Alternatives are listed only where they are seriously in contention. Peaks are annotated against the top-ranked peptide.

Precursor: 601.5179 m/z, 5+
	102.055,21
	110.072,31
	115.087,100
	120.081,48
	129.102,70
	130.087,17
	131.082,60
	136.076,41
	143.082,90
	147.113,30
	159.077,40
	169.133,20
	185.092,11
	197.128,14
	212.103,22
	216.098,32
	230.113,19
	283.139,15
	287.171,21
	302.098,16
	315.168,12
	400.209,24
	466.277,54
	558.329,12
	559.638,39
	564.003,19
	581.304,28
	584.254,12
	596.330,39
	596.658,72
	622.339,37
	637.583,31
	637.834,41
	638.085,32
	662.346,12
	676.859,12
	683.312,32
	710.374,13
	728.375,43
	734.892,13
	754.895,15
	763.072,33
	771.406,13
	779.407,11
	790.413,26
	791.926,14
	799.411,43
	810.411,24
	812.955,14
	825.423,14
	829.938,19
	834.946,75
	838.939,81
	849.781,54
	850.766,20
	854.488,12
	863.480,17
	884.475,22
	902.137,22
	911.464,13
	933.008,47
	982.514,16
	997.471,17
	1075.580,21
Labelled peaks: 147.11 = y1 +K; 466.28 = y3 +YR; 581.30 = y4 +D; 728.38 = y5 +F; 799.41 = y6 +A; 400.21 = y6++; 734.89 = y13++; 834.95 = y15++ +SL; 884.48 = y16++ +V; 933.01 = y17++ +P; 622.34 = y17+++; 1075.58 = y20++ +GEV; 763.07 = y21+++ +H; 849.78 = y23+++ +PY; 143.08 = b2 +AA; 230.11 = b3 +S; 129.10 = y1-H2O; 130.09 = y1-NH3; 212.10 = b3-H2O; 283.14 = b4-H2O; 115.09 = a2; 131.08 = internal-AS-CO; 159.08 = internal-AS; 169.13 = internal-VP-CO; 197.13 = internal-VP; 216.10 = internal-SAG; 315.17 = internal-SAGV; 683.31 = internal-PYHGEV; 102.06 = imm E; 110.07 = imm H; 120.08 = imm F; 136.08 = imm Y
Potential peptides: {"AASAGVPYHGEVPVSLARAQGSVAFDYRK": 0.99}
Mods: none
Formula: C134H207N39O40
Calculated mass: 3002.5363 Da
Precursor error: +5.6 ppm
Explained intensity: 62%
Cleavages seen: 14 of 28
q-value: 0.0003
Protein: Spectrin beta chain (Sptbn2, Q68FG2)
Position in protein: 2263-2291
Protein's organism: Mus musculus
Measured neutral mass: 3002.553 Da
Order not shown by the fragments: A4-V6, P7-Y8, G10-V12, S15-L16, A17-V23, Y27-R28

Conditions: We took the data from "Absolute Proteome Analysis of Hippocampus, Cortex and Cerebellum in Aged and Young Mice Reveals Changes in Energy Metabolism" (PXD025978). The sample was obtained from Mus musculus. The sample was digested using trypsin. The peptide ions were fragmented by HCD; the mass spectrometer was Q Exactive HF.